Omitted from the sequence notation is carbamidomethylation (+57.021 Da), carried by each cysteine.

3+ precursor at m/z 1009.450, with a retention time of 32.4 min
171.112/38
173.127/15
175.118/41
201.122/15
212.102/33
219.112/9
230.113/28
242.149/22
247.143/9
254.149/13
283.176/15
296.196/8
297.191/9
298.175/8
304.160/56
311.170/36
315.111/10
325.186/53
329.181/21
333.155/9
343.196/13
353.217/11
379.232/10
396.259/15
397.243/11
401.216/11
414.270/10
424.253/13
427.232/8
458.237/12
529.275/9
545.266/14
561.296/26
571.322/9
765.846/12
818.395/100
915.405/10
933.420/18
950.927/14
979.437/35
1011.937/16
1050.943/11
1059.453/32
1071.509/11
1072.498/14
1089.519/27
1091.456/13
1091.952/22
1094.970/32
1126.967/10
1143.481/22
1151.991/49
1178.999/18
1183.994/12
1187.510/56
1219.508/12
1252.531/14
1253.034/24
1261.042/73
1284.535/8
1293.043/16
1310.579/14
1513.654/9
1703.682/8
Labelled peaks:
175.118  y1 +R
304.160  y2 +E
561.296  y4 +KE
818.395  y7 +GAE
933.420  y8 +D
1089.519  y9 +R
545.266  y9^2+
1091.456  y18^2+
1126.967  y19^2+ +A
1183.994  y20^2+ +N
1219.508  y21^2+ +A
1293.043  y22^2+ +F
171.112  b2 +IG
242.149  b3 +A
343.196  b4 +T
915.405  y8-H2O
1071.509  y9-H2O
1072.498  y9-NH3
1059.453  y18-CH4SO^2+
1094.970  y19-CH4SO^2+
1151.991  y20-CH4SO^2+
1187.510  y21-CH4SO^2+
1261.042  y22-CH4SO^2+
1284.535  y22-NH3^2+
325.186  b4-H2O
424.253  b5-H2O
571.322  b6-H2O
173.127  internal TV-CO
201.122  internal TV
212.102  internal GAT-H2O
219.112  internal FA
230.113  internal GAT
247.143  internal VF
311.170  internal AEK-H2O
315.111  internal CGP
329.181  internal AEK
333.155  internal FAN
1091.952  y18^2+ iso1
Matches:
1. IGATVFANACGPCIGM(ox)WDRDGAEKEER: very strong
Mods: oxidation on M16 | Formula: C126H196N38O43S3 | Intensity explained: 74% | Backbone bonds with an ion: 14 of 26 | Protein match: Aconitate hydratase A (Fjoh_1952, A5FII8) | Organism: Flavobacterium johnsoniae | Stretches of unproven order: I1-G2, C10-D18, G21-E23, K24-E25

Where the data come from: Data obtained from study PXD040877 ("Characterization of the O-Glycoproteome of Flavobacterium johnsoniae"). The sample is from Flavobacterium johnsoniae UW101. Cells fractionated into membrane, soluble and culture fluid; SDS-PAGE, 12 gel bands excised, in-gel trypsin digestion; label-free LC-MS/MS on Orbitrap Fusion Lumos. Conditions of this sample: strain: UW101; material: soluble fraction; extract: SDS-PAGE gel bands, trypsin digest. The sample was digested using trypsin. Acquisition was done on Orbitrap Fusion Lumos.